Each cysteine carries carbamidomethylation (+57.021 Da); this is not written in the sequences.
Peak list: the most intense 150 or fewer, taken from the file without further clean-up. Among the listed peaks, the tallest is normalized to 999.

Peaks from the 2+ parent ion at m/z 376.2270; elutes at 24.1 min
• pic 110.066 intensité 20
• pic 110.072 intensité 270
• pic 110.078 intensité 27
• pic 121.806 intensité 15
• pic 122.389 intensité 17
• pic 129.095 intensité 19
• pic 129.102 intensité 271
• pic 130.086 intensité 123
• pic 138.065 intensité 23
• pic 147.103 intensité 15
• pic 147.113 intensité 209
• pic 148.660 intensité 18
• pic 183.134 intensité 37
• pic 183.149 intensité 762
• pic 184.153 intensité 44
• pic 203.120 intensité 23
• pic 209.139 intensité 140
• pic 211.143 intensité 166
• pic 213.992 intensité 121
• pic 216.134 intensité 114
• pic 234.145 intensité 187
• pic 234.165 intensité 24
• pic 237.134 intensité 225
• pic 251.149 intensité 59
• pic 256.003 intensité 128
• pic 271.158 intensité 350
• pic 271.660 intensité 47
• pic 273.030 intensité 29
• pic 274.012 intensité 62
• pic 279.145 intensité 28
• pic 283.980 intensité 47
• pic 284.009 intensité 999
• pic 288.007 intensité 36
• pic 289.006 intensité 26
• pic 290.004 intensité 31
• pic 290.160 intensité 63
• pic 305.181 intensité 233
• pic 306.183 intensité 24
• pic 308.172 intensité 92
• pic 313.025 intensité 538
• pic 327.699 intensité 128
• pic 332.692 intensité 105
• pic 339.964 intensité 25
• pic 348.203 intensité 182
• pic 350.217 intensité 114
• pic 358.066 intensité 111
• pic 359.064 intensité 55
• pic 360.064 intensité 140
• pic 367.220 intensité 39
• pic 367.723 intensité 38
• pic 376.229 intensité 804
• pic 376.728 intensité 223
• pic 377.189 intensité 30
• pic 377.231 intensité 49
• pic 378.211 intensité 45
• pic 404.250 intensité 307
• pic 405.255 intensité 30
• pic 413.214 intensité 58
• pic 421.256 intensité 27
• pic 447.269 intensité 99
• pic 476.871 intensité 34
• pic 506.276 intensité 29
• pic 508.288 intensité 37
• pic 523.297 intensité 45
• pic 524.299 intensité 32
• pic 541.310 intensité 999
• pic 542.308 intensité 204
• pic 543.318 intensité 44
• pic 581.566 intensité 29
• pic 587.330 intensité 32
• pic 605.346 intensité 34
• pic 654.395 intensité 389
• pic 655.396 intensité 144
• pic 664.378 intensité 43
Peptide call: PLHVASK
Match probability: 99%
Monoisotopic mass: 750.4388 Da
Precursor mass error: +0.8 ppm
Neutral mass: 750.439 Da
Ions assigned: 147.113 (y1), 234.145 (y2), 305.181 (y3), 404.250 (y4), 541.310 (y5), 271.158 (y5^2), 654.395 (y6), 327.699 (y6^2), 211.143 (b2), 348.203 (b3), 447.269 (b4), 605.346 (b6), 129.102 (y1-H2O), 130.086 (y1-NH3), 216.134 (y2-H2O), 523.297 (y5-H2O), 587.330 (b6-H2O), 183.149 (a2), 367.220 (precursor-H2O^2), 376.229 (precursor^2), 209.139 (internal HV-CO), 237.134 (internal HV), 251.149 (internal LH), 308.172 (internal HVA), 350.217 (internal LHV), 421.256 (internal LHVA), 110.072 (Imm-H), 184.153 (a2 iso1), 271.660 (y5^2 iso1), 306.183 (y3 iso1), 376.728 (precursor^2 iso1), 377.231 (precursor^2 iso2), 405.255 (y4 iso1), 524.299 (y5-H2O iso1), 542.308 (y5 iso1), 655.396 (y6 iso1)

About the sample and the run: The material is from Homo sapiens. Acquired with HCD fragmentation.